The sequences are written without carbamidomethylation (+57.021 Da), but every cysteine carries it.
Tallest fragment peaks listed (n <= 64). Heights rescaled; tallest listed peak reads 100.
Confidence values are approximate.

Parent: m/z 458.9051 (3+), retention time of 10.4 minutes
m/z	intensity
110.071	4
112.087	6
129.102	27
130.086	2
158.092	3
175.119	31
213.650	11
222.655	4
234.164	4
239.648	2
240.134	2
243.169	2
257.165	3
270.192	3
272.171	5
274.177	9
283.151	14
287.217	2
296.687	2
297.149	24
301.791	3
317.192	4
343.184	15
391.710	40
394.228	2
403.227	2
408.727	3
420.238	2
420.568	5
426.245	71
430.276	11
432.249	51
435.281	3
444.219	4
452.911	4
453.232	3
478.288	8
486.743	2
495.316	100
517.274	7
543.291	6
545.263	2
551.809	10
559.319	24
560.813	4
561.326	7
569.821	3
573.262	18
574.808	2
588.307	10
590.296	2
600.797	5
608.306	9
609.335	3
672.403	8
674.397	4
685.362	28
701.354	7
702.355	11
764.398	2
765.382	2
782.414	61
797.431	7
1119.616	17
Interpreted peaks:
112.087	imm R-NH3
158.092	y1-NH3
175.119	y1
213.650	b3^2
270.192	b2
296.687	b5-H3PO4^2
297.149	b4^2
343.184	y6^2
391.710	y7^2
403.227	y3
426.245	precursor-H3PO4^3
453.232	precursor-NH3^3
486.743	b8^2
495.316	b4-H3PO4
517.274	y4
551.809	b10-H3PO4^2
560.813	y10-H3PO4^2
588.307	y5
600.797	b10^2
608.306	int. PPANID
685.362	y6
764.398	y7-H2O
765.382	y7-NH3
782.414	y7
ID: RIRS[Phospho]PPANIDR
Assignment confidence: 0.99
PTMs: phosphorylation on S4
Elemental formula: C54H96N21O19P
Monoisotopic mass: 1373.6929 Da
Mass error: +0.4 ppm
Matched intensity: 60%
Bonds covered: 8 of 10
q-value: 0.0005
Protein: C2H2-type domain-containing protein (SMACR_00619, A0A8S8ZV30)
Protein positions: 94-104
Taxon: Sordaria macrospora
Order not fixed by the main ion series: R1-I2, I9-D10

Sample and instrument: The biological source of the sample is Sordaria macrospora. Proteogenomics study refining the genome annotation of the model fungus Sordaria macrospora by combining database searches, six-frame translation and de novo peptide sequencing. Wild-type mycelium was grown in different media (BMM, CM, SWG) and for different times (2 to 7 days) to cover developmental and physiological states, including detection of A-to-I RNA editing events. Proteins were digested with trypsin.